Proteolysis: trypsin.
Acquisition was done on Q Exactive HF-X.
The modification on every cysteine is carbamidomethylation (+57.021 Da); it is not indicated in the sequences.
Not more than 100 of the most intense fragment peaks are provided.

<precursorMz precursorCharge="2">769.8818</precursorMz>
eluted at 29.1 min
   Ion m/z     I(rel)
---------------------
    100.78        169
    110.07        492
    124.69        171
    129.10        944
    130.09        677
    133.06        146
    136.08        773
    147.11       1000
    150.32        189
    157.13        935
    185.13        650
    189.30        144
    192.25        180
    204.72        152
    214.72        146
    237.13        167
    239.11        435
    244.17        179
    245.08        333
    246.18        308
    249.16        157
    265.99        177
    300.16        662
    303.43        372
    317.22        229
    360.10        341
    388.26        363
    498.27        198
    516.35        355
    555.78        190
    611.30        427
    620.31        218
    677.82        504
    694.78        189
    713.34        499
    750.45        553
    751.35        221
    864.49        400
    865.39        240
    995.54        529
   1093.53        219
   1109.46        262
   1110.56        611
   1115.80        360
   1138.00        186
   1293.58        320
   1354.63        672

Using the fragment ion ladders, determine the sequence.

Precursor: m/z 769.8818; charge: 2+; neutral mass: 1537.749 Da.

y series from the C-terminal end, starting value H2O + H+ (19.018):
y1 147.11: +128.09 = K
y2 246.18: +99.07 = V
y3 317.22: +71.04 = A
y4 388.26: +71.04 = A
y5 516.35: +128.09 = K
y7 750.45: +234.10 = a gap (could be A + Y, or F + S, or H + P, in either order)
y8 864.49: +114.04 = N
y9 995.54: +131.05 = M
y10 1110.56: +115.02 = D
y12 1354.63: +244.07 = a gap (could be D + E, or M(+15.99) + P, in either order)
The whole peptide (MH+) lies 184.13 above the last y ion, matching a gap (could be A + L/I, in either order)

We read the b series from the N-terminus, starting from a proton (1.007):
b2 185.13: +184.12 = a gap (could be A + L/I, in either order)
b3 300.16: +115.03 = D
b 1293.58: +993.42 = a stretch of undetermined residues
Last b ion to whole peptide (MH+, less water): 227.17 = a gap (could be K + V, in either order)

Between the cleavages of b 300.16 and y 1110.56, by the precursor mass: 129.04 = E

Combined: <184.12>DEDMN<234.10>KAAVK. These steps give only the mass of each gap.

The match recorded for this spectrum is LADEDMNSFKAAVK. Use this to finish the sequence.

Gap 184.12 -> LA (184.121)
Gap 234.10 -> SF (234.100)
Its calculated mass is 1537.745 Da, and the precursor gives 1537.749.

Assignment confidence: confident, 99%
Assignments: 147.11 = y1, 129.10 = y1-H2O, 157.13 = a2, 130.09 = y1-NH3, 1354.63 = y12, 300.16 = b3, 185.13 = b2, 1110.56 = y10, 750.45 = y7, 995.54 = y9, 677.82 = y12(2+), 713.34 = y13(2+), 611.30 = y11-H2O(2+), 864.49 = y8, 388.26 = y4, 516.35 = y5, 360.10 = int. DED, 245.08 = int. DE, 1293.58 = b12, 246.18 = y2, 317.22 = y3, 1093.53 = y10-NH3, 620.31 = y11(2+), 498.27 = y9(2+), 555.78 = y10(2+)